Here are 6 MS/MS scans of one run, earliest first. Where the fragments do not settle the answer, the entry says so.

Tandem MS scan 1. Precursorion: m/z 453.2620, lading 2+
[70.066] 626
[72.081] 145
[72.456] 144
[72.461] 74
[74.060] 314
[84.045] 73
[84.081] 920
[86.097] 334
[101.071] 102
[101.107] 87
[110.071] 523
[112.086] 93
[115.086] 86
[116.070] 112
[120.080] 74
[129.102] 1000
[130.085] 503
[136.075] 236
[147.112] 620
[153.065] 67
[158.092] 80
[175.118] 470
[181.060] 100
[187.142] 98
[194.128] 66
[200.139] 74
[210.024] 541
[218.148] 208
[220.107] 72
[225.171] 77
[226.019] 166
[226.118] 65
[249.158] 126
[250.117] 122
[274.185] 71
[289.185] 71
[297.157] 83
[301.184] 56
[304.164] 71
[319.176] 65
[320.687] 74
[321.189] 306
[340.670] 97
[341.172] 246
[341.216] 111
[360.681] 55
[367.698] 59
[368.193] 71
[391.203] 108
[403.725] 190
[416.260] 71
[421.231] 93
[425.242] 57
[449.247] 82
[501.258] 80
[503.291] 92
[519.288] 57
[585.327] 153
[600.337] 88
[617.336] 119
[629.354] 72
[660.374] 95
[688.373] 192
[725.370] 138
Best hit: TRVYPAAK (very weak, 25%)
Peak labels: 147.112 is y1 +K; 218.148 is y2 +A; 289.185 is y3 +A; 617.336 is b5; 688.373 is b6 +A; 129.102 is y1-H2O; 130.085 is y1-NH3; 200.139 is y2-H2O; 74.060 is a1; 660.374 is a6; 70.066 is immonium P; 72.081 is immonium V; 84.081 is immonium K-NH3; 101.107 is immonium K; 112.086 is immonium R-NH3; 136.075 is immonium Y

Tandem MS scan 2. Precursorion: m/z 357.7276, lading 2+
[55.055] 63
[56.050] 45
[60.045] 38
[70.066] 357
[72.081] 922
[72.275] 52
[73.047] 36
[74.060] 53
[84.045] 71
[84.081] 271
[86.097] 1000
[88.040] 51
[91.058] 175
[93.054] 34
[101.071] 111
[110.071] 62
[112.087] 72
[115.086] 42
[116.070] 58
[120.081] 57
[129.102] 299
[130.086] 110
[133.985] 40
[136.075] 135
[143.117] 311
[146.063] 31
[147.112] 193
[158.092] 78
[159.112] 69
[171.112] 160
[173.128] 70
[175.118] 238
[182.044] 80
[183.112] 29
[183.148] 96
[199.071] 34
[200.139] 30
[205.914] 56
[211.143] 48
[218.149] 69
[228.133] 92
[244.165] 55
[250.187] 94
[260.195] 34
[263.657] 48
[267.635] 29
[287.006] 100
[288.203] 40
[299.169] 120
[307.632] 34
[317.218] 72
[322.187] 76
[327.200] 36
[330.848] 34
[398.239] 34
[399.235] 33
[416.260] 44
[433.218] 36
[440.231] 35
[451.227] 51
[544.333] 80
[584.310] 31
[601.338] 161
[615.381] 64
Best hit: VAVQVAK (moderate, 75%)
Peak labels: 147.112 is y1 +K; 218.149 is y2 +A; 317.218 is y3 +V; 615.381 is y6 +AVQ; 171.112 is b2 +VA; 398.239 is b4 +VQ; 129.102 is y1-H2O; 130.086 is y1-NH3; 200.139 is y2-H2O; 143.117 is a2; 299.169 is AVQ internal; 327.200 is VQV internal; 72.081 is immonium V; 84.045 is immonium Q-NH3; 84.081 is immonium K-NH3; 101.071 is immonium Q

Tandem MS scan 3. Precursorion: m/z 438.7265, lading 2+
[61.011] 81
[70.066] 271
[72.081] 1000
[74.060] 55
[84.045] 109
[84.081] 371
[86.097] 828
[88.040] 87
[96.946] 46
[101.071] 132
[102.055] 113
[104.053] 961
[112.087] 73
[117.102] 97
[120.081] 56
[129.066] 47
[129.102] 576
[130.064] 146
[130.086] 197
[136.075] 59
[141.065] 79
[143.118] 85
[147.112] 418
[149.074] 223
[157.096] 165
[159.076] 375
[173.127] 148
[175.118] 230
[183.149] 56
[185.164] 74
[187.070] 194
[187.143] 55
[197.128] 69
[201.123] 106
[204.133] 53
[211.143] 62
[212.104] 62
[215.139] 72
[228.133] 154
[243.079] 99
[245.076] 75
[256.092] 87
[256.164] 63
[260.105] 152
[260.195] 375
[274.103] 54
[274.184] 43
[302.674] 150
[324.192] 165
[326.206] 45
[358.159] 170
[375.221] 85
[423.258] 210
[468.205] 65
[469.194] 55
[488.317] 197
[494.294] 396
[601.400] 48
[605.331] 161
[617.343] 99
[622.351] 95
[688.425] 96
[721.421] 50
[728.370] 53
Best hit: MQLEDIK (very weak, 30%)
Peak labels: 147.112 is y1 +K; 260.195 is y2 +I; 375.221 is y3 +D; 617.343 is y5 +LE; 260.105 is b2 +MQ; 129.102 is y1-H2O; 130.086 is y1-NH3; 243.079 is b2-NH3; 358.159 is LED internal; 84.045 is immonium E-H2O; 84.081 is immonium K-NH3; 86.097 is immonium L/I; 88.040 is immonium D; 101.071 is immonium Q; 102.055 is immonium E; 104.053 is immonium M

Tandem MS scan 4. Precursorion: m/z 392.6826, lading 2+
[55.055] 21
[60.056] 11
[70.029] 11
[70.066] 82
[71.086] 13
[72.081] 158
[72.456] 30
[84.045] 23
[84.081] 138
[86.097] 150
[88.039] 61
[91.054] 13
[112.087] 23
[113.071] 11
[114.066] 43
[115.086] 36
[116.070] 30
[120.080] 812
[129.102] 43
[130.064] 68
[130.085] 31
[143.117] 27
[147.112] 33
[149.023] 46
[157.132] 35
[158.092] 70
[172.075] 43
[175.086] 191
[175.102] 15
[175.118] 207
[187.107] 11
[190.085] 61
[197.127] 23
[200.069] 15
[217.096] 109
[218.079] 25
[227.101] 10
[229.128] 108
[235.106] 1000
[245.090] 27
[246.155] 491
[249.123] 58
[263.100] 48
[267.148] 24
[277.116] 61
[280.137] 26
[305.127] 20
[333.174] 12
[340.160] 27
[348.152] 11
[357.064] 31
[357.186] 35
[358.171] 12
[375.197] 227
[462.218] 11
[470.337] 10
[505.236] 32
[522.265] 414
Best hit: unidentified

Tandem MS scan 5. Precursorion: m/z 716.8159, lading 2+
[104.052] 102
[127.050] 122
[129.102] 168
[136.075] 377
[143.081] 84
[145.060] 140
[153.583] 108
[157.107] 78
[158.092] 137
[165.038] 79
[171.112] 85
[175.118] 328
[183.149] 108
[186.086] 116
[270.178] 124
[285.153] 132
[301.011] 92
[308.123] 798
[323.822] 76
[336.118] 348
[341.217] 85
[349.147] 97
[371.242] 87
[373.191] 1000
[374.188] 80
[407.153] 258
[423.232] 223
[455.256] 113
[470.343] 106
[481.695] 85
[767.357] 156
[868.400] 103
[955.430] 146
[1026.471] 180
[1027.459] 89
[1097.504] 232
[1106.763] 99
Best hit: not identified

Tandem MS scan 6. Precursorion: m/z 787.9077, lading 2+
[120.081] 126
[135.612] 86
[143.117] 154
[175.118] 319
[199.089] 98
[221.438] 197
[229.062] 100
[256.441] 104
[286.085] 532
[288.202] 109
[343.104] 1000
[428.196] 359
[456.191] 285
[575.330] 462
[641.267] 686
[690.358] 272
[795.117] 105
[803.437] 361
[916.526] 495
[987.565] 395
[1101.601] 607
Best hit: no confident match

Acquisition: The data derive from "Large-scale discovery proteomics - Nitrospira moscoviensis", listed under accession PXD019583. Sample species: Nitrospira moscoviensis. Conditions of this sample: run type: fraction series; strain: M-1; genome: NZ_CP011801.1; material: cells; medium: NOB mineral salts medium with nitrite; setting: membrane bioreactor, steady state; extract: soluble protein fraction, high pH reversed-phase fractionated; fraction: high pH fraction 2. Protein digestion was performed with trypsin. Acquired on Q Exactive.